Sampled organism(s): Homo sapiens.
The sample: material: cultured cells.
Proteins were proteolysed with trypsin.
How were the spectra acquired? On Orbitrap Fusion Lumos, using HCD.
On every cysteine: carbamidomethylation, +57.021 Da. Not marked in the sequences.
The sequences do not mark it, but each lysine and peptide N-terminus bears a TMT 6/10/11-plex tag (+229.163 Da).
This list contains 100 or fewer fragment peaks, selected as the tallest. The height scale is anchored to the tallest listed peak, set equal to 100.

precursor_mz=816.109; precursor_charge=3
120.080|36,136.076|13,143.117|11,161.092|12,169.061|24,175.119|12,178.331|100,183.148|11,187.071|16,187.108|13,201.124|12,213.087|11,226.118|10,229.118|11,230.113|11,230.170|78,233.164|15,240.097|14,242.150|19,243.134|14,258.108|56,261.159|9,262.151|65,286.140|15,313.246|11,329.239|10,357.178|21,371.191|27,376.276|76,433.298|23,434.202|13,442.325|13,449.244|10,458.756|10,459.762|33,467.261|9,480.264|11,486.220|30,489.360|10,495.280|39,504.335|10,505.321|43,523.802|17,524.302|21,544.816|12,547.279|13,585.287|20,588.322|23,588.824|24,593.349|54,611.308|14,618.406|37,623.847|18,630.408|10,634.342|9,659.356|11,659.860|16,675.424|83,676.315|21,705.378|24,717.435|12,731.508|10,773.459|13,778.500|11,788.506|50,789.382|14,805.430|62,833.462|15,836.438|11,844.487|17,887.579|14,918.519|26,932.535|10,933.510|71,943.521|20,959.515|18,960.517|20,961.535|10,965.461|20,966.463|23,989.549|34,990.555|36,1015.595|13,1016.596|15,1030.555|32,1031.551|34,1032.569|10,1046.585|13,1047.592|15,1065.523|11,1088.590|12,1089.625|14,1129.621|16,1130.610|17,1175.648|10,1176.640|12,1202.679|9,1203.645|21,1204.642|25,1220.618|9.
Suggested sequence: VLSTSTDLEAAVADALLLGDSR, 0.99
Modifications: only the fixed ones; Chemical formula: C102[13C]4H181N26[15N]O38; Theoretical neutral mass: 2445.3165 Da; Matched intensity: 22%; Cleavages seen: 16 of 21; Neutral mass: 2445.305 Da; Residues the ladder does not order: S3-T4, T6-D7, G19-D20
Peak annotations: 175.119 is y1, 262.151 is y2, 434.202 is y4, 547.279 is y5, 773.459 is y7, 844.487 is y8, 959.515 is y9, 480.264 is y9++, 1030.555 is y10, 1129.621 is y11, 329.239 is b1, 442.325 is b2, 630.408 is b4, 717.435 is b5, 933.510 is b7, 1046.585 is b8, 1175.648 is b9, 230.170 is tag ion, 960.517 is y9 isotope, 1031.551 is y10 isotope, 1047.592 is b8 isotope